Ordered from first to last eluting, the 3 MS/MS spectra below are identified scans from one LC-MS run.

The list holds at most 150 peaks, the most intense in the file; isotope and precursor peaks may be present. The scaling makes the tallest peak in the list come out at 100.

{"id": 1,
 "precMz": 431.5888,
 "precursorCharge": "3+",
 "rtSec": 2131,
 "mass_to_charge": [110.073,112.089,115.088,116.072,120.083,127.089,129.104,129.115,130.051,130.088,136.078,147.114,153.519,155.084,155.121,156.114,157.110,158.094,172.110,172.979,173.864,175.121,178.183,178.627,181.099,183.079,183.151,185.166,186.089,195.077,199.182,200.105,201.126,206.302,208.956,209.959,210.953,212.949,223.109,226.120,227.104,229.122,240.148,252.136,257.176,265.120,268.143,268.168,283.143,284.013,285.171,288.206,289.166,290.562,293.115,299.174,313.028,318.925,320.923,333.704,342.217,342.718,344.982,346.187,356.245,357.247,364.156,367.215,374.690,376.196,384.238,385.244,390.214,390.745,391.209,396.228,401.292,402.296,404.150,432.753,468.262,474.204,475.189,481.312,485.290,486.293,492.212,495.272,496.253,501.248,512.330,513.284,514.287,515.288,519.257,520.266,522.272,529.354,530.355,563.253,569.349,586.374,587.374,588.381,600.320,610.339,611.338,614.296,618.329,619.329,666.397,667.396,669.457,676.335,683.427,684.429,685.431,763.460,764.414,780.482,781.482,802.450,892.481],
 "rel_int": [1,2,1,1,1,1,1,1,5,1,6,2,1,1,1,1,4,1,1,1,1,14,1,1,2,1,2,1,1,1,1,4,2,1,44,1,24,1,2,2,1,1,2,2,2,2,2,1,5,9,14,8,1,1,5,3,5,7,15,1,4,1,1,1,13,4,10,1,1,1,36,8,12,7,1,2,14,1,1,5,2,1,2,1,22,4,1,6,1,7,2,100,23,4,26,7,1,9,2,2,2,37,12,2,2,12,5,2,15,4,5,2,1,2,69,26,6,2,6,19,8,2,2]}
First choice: RQVEPPGQLLR
Chance of being right: 99%
Chemical formula: C56H97N19O16 | Share of listed intensity explained: 67% | Taxon: Homo sapiens | Order taken from the database: R1-Q2
Peak labels: 513.284 [b4+] | 683.427 [y6+] | 586.374 [y5+] | 384.238 [b3+] | 684.429 [y6+ 13C] | 514.287 [b4+ 13C] | 485.290 [a4+] | 780.482 [y7+] | 285.171 [b2+] | 175.121 [y1+] | 401.292 [y3+] | 356.245 [a3+] | 587.374 [y5+ 13C] | 610.339 [b5+] | 529.354 [y4+] | 781.482 [y7+ 13C] | 385.244 [b3+ 13C] | 288.206 [y2+] | 390.745 [y7++] | 495.272 [b4-H2O+] | 685.431 [y6+ 13C2] | 764.414 [b7+] | 611.338 [b5+ 13C] | 666.397 [y6-NH3+] | 283.143 [internal PGQ] | 515.288 [b4+ 13C2] | 342.217 [y6++] | 157.110 [y1-H2O+] | 357.247 [a3+ 13C] | 486.293 [a4+ 13C] | 299.174 [internal GQL] | 530.355 [y4+ 13C] | 268.143 [b2-NH3+] | 569.349 [y5-NH3+] | 257.176 [a2+] | 252.136 [internal PPG] | 201.126 [internal VE-CO] | 396.228 [internal PGQL] | 512.330 [y4-NH3+] | 112.089 [imm(R-NH3)] | 667.396 [y6-NH3+ 13C] | 763.460 [y7-NH3+] | 588.381 [y5+ 13C2] | 892.481 [b8+] | 342.718 [y6++ 13C] | 496.253 [b4-NH3+] | 186.089 [internal GQ] | 158.094 [y1-NH3+] | 402.296 [y3+ 13C] | 227.104 [internal EP] | 229.122 [internal VE] | 333.704 [y6-NH3++] | 367.215 [b3-NH3+] | 155.084 [internal PG] | 127.089 [internal PG-CO] | 129.115 [a1+]

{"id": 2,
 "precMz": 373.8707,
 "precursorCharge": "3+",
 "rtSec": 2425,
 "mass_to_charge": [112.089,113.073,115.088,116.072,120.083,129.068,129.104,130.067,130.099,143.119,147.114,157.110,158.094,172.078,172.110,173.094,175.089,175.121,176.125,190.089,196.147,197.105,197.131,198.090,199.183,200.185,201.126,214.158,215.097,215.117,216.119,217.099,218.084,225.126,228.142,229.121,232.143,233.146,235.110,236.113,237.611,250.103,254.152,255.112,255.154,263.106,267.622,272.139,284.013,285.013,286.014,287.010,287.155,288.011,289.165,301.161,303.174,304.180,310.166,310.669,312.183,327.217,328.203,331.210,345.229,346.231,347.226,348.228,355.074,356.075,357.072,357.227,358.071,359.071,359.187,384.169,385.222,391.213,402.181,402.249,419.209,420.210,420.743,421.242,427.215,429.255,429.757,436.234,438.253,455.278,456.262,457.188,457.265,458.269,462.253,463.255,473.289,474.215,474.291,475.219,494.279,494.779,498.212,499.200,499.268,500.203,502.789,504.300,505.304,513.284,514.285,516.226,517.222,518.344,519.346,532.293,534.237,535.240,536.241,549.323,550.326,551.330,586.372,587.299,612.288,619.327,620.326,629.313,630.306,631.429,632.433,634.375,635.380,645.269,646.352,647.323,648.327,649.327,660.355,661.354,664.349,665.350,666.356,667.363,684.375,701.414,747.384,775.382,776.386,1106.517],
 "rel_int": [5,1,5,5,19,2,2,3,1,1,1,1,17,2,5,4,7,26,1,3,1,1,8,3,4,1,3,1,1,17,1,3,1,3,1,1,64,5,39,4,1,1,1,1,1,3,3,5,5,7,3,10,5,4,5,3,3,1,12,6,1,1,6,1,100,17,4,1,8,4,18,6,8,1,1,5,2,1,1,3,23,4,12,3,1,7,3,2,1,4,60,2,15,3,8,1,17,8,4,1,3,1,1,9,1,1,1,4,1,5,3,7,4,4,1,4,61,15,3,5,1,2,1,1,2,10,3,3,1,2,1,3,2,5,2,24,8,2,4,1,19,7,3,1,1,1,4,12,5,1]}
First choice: DFRDLQLGR
Chance of being right: 99%
Chemical formula: C48H78N16O15 | Share of listed intensity explained: 69% | Taxon: Homo sapiens | Order taken from the database: none
Peak labels: 345.229 [y3+] | 232.143 [y2+] | 534.237 [b4+] | 456.262 [y4-NH3+] | 235.110 [a2+] | 175.121 [y1+] | 647.323 [b5+] | 419.209 [b3+] | 120.083 [imm(F)] | 215.117 [y2-NH3+] | 158.094 [y1-NH3+] | 346.231 [y3+ 13C] | 473.289 [y4+] | 535.240 [b4+ 13C] | 457.265 [y4-NH3+ 13C] | 775.382 [b6+] | 420.743 [y7-NH3++] | 619.327 [a5+] | 648.327 [b5+ 13C] | 516.226 [b4-H2O+] | 429.255 [y7++] | 328.203 [y3-NH3+] | 233.146 [y2+ 13C] | 112.089 [imm(R-NH3)] | 272.139 [internal RD] | 776.386 [b6+ 13C] | 513.284 [internal RDLQ] | 455.278 [y4-H2O+] | 532.293 [internal FRDL] | 420.210 [b3+ 13C] | 474.291 [y4+ 13C] | 747.384 [a6+] | 236.113 [a2+ 13C] | 494.279 [y8-NH3++] | 536.241 [b4+ 13C2] | 267.622 [b4++] | 421.242 [y7-NH3++ 13C] | 201.126 [internal DL-CO] | 263.106 [b2+] | 514.285 [internal RDLQ 13C] | 458.269 [y4-NH3+ 13C2] | 629.313 [b5-H2O+] | 620.326 [a5+ 13C] | 429.757 [y7++ 13C] | 649.327 [b5+ 13C2] | 385.222 [internal RDL] | 157.110 [y1-H2O+] | 502.789 [y8++] | 586.372 [y5+] | 304.180 [internal FR] | 402.181 [b3-NH3+] | 684.375 [y6-NH3+] | 176.125 [y1+ 13C] | 391.213 [a3+] | 216.119 [y2-NH3+ 13C] | 229.121 [internal DL] | 327.217 [y3-H2O+] | 494.779 [y8-NH3++ 13C]

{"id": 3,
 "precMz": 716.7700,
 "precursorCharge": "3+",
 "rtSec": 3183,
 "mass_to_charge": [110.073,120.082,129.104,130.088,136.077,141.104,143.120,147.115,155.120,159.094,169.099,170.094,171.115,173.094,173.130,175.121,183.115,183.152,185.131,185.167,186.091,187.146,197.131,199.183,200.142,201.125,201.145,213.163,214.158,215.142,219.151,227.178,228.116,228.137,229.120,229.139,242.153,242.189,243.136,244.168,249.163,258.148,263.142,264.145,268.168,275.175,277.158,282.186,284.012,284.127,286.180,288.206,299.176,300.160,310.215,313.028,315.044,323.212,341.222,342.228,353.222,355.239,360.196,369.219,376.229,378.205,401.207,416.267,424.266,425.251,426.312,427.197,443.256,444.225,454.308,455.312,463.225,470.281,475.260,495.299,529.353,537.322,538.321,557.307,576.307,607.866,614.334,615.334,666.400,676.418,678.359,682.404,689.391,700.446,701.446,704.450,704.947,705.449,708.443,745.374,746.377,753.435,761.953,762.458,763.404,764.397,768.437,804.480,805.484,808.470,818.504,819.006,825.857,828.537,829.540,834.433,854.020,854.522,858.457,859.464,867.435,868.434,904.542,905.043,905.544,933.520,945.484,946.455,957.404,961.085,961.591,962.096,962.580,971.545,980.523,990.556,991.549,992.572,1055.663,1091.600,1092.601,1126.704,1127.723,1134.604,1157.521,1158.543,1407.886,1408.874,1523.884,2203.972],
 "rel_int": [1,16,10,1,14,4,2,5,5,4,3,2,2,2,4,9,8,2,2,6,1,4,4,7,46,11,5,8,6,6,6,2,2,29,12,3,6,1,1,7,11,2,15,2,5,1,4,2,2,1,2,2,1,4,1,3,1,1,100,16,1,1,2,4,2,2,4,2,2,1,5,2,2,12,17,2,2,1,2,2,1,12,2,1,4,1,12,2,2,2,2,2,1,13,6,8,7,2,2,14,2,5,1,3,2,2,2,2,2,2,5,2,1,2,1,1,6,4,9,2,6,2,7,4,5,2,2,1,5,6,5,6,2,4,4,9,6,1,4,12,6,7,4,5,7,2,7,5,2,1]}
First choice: NILTAIDPAIANLKPSLKQK
Chance of being right: 99%
Chemical formula: C97H170N26O28 | Share of listed intensity explained: 45% | Taxon: Homo sapiens | Order taken from the database: N1-I2, P8-I10, N12-L13, P15-K18
Peak labels: 341.222 [b3+] | 200.142 [a2+] | 228.137 [b2+] | 342.228 [b3+ 13C] | 700.446 [y6+] | 129.104 [y1-H2O+] | 704.450 [y13++] | 1407.886 [y13+] | 704.947 [y13++ 13C] | 904.542 [y17++] | 1126.704 [y10+] | 962.096 [y18++ 13C2] | 701.446 [y6+ 13C] | 961.085 [y18++] | 854.020 [y16++] | 201.145 [a2+ 13C] | 961.591 [y18++ 13C] | 818.504 [y15++] | 268.168 [internal LTA-H2O] | 147.115 [y1+] | 905.544 [y17++ 13C2] | 753.435 [y14-NH3++] | 854.522 [y16++ 13C] | 1055.663 [y9+] | 300.160 [internal AID] | 401.207 [internal TAID] | 905.043 [y17++ 13C] | 229.139 [b2+ 13C] | 762.458 [y14++ 13C] | 495.299 [b5-H2O+] | 705.449 [y13++ 13C2] | 258.148 [y2-NH3+] | 286.180 [internal LTA] | 424.266 [b4-H2O+] | 282.186 [internal PAI] | 828.537 [y7+] | 819.006 [y15++ 13C] | 808.470 [b16-NH3++] | 829.540 [y7+ 13C] | 761.953 [y14++] | 275.175 [y2+] | 284.127 [internal DPA] | 425.251 [b4-NH3+] | 299.176 [internal IAN] | 130.088 [y1-NH3+] | 323.212 [b3-H2O+] | 353.222 [internal PAIA]

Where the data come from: The biological source of the sample is Homo sapiens. enzyme=trypsin. The method of fragmentation was HCD.